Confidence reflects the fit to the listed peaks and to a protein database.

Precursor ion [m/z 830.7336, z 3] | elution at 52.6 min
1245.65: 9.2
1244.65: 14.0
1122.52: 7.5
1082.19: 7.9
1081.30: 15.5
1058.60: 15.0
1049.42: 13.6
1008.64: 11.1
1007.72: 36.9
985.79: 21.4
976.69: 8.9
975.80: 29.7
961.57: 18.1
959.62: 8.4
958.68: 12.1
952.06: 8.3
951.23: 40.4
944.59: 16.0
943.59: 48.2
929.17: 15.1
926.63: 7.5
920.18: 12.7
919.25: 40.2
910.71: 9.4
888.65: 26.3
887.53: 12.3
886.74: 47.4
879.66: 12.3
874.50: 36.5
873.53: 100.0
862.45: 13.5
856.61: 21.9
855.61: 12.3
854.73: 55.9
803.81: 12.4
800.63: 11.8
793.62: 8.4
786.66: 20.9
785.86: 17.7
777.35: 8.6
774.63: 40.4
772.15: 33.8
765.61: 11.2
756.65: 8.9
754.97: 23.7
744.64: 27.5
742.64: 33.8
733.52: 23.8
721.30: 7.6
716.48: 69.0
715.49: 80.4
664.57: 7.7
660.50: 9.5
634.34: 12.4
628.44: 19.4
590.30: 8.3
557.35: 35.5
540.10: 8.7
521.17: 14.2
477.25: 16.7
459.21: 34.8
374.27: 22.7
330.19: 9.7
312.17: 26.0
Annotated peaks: 521.17 is y(4) | 634.34 is y(5) | 733.52 is y(6) | 862.45 is y(7) | 961.57 is y(8) | 1244.65 is y(11) | 774.63 is b(4) | 873.53 is b(5) | 765.61 is b(11)^2 | 879.66 is b(13)^2 | 929.17 is b(14)^2 | 985.79 is b(15)^2 | 756.65 is b(11)-H2O^2 or b(4)-H2O | 874.50 is b(5) iso1 | 1245.65 is y(11) iso1
Peptide: (+304.21)-C(+57.02)PDPVPM(+15.99)EPSVVEVIC(+57.02)ERG
How sure: 90%
Mods: an iTRAQ 8-plex tag on the N-terminus, carbamidomethylation on C1, oxidation on M7 and carbamidomethylation on C16; Elemental formula: C98[13C]7H172N27[15N]O35S3; Precursor mass error: -4.7 ppm; Source protein: Vacuolar protein sorting-associated protein 51 homolog (Vps51, A6HZC7); Position in protein: 764-782; Order taken from the database: C1-P4, P6-E8, P9-V11, C16-G19

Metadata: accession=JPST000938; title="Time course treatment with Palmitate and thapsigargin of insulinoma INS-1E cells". The sample was sourced from Rattus rattus. Experimental condition: material: INS-1E insulinoma cells; strain: INS-1E. Digestion was done with trypsin. How were the spectra acquired? On LTQ Orbitrap Velos, using CID. Low-resolution MS/MS; allow 0.5 m/z on fragment masses.